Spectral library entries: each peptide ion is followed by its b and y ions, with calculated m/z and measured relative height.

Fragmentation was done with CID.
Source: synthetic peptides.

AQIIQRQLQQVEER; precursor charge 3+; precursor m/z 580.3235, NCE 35
200.103 10 b2
304.162 2 y2
313.187 8 b3
355.719 1 b6++
419.748 3 b7++
426.271 3 b4
433.204 7 y3
476.290 8 b8++
532.273 7 y4
540.320 9 b9++
554.330 2 b5
593.320 9 y9++
604.349 6 b10++
653.883 4 b11++
657.350 21 y10++
660.331 9 y5
713.892 56 y11++
718.404 2 b12++
770.434 100 y12++
782.926 3 b13++
788.390 10 y6
838.489 2 b7
901.474 1 y7
951.573 2 b8

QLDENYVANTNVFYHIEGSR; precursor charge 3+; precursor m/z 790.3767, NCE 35
319.172 9 y3
349.683 11 y6++
357.177 4 b3
448.215 13 y4
504.749 25 y8++
554.283 11 y9++
561.299 15 y5
600.262 5 b5
611.304 13 y10++
661.828 25 y11++
698.358 33 y6
718.849 58 y12++
763.326 20 b6
803.902 91 y14++
861.421 25 y7
862.394 15 b7
885.434 67 y15++
904.916 5 b15++
933.431 4 b8
942.455 49 y16++
961.458 5 b16++
1006.977 18 y17++
1008.490 36 y8
1025.979 5 b17++
1047.474 5 b9
1064.490 100 y18++
1098.006 7 b19++
1107.558 11 y9
1121.032 7 y19++
1221.601 7 y10
1322.649 2 y11

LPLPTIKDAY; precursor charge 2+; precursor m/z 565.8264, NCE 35
182.081 4 y1
211.144 23 b2
253.118 3 y2
324.228 21 b3
404.216 16 y7++
421.281 1 b4
439.771 4 b8++
460.758 21 y8++
475.289 12 b9++
496.240 5 y4
509.284 29 y9++
522.329 4 b5
609.324 3 y5
635.413 4 b6
710.372 6 y6
763.508 4 b7
807.425 100 y7
878.535 4 b8
920.509 18 y8
949.572 10 b9
1017.562 3 y9